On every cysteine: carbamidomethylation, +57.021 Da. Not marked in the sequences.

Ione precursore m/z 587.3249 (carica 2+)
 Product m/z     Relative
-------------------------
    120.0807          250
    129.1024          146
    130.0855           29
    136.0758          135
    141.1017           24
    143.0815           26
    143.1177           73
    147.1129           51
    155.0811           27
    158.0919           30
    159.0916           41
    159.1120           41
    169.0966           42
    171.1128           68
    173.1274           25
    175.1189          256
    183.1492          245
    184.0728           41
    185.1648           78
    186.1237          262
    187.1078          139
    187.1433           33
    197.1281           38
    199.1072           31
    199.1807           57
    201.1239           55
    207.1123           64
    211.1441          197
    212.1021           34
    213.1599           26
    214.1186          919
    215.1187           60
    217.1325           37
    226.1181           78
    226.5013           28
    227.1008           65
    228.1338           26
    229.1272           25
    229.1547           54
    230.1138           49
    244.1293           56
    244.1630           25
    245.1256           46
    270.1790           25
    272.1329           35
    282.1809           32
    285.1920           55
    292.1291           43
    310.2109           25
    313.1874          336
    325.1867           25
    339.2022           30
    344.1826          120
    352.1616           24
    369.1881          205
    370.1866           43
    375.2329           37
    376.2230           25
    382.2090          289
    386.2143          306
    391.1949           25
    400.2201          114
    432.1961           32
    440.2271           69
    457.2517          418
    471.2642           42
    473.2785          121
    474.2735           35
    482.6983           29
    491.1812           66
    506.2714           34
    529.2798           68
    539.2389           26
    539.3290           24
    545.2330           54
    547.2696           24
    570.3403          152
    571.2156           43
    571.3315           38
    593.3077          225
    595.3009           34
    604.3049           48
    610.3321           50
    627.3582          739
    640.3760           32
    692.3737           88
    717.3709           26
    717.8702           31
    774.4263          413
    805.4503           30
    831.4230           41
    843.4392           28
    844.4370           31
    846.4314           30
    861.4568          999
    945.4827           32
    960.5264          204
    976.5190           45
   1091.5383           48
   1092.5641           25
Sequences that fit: {"(carb)-GIVSFGIAPNR": "90%"}
Modifications: carbamylation on the N-terminus | Molecular formula: C52H84N16O15 | Monoisotopic mass: 1172.6302 Da | Error: +4.3 ppm | Cleavages seen: 8 of 10 | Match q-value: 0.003 | Order taken from the database: G1-I2, P9-N10
Ions assigned:
immonium F: 120.0807
internal AP-CO: 141.1017
internal GI-CO: 143.1177
y1-NH3: 158.0919
internal VS-CO: 159.1120
internal AP: 169.0966
internal GI: 171.1128
y1: 175.1189
internal IV-CO: 185.1648
a2: 186.1237
internal VS: 187.1078
internal PN: 212.1021
internal IV: 213.1599
b2: 214.1186
y2-NH3: 272.1329
internal IAP: 282.1809
a3: 285.1920
internal SFG: 292.1291
b3: 313.1874
internal GIAP: 339.2022
y3-NH3: 369.1881
b4-H2O: 382.2090
y3: 386.2143
internal VSFG: 391.1949
b4: 400.2201
y4-NH3: 440.2271
y4: 457.2517
b5-H2O: 529.2798
y5: 570.3403
b6: 604.3049
y6-NH3: 610.3321
y6: 627.3582
y7: 774.4263
y8-H2O: 843.4392
y8-NH3: 844.4370
y8: 861.4568
y9: 960.5264

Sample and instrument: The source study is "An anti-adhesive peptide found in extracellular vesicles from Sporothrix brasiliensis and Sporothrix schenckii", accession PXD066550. The analysed material came from Sporothrix sp. Digestion enzyme: trypsin. Recorded with HCD fragmentation (instrument: Orbitrap Exploris 480).